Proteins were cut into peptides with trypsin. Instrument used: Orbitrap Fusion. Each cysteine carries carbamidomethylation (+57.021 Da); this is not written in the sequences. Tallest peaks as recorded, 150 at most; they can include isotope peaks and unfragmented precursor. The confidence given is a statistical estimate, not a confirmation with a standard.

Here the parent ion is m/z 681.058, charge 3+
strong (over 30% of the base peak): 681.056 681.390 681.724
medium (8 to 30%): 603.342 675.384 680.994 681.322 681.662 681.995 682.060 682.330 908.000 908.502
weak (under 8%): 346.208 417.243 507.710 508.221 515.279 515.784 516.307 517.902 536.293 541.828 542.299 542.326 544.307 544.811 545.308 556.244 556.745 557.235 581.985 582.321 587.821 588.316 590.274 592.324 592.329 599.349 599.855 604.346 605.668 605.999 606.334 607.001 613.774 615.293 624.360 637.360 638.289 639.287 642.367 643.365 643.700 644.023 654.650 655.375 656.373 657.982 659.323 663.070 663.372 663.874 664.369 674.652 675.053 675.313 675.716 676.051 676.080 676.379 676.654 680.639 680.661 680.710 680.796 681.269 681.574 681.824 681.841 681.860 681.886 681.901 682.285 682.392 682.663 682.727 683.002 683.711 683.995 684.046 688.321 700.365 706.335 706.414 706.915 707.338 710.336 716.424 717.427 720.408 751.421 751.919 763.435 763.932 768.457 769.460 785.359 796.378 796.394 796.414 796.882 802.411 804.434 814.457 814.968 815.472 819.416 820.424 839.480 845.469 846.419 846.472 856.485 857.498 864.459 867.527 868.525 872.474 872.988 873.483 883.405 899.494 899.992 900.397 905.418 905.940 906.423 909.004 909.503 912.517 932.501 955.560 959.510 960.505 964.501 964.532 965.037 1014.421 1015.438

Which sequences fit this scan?
LLADKNIVSKNELSVAQAK, confident, 99%

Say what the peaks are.
346.208 → y3
417.243 → y4
516.307 → y5
541.828 → b10++
544.307 → y10++
544.811 → y10++ 13C
545.308 → y10++ 13C2
581.985 → y16+++
582.321 → y16+++ 13C
587.821 → y11++
603.342 → y6
604.346 → y6 13C
605.668 → y17+++
605.999 → y17+++ 13C
606.334 → y17+++ 13C2
637.360 → y12++
643.365 → y18+++
643.700 → y18+++ 13C
655.375 → b6
656.373 → b6 13C
663.372 → b12++
663.874 → b12++ 13C
675.053 → parent-H2O+++
675.384 → parent-NH3+++
675.716 → parent-NH3+++ 13C
676.051 → parent-NH3+++ 13C2
676.379 → parent-NH3+++ 13C3
681.056 → parent+++
681.390 → parent+++ 13C
681.724 → parent+++ 13C2
716.424 → y7
717.427 → y7 13C
751.421 → b7-NH3
763.435 → b14++
763.932 → b14++ 13C
768.457 → b7
769.460 → b7 13C
839.480 → b16-H2O++
845.469 → y8
846.472 → y8 13C
867.527 → b8
868.525 → b8 13C
872.474 → y16++
899.494 → y17-NH3++
899.992 → y17-NH3++ 13C
908.000 → y17++
908.502 → y17++ 13C
909.004 → y17++ 13C2
909.503 → y17++ 13C3
912.517 → b17++
959.510 → y9
960.505 → y9 13C
964.532 → y18++
965.037 → y18++ 13C
Another precursor seems to contribute: ASGHVDAFNDPLIDNKDSK, 3+, precursor 681.66. Ions: b7 638.289, y6 706.335, b8 785.359, y7 819.416, y8 932.501, b10 1014.421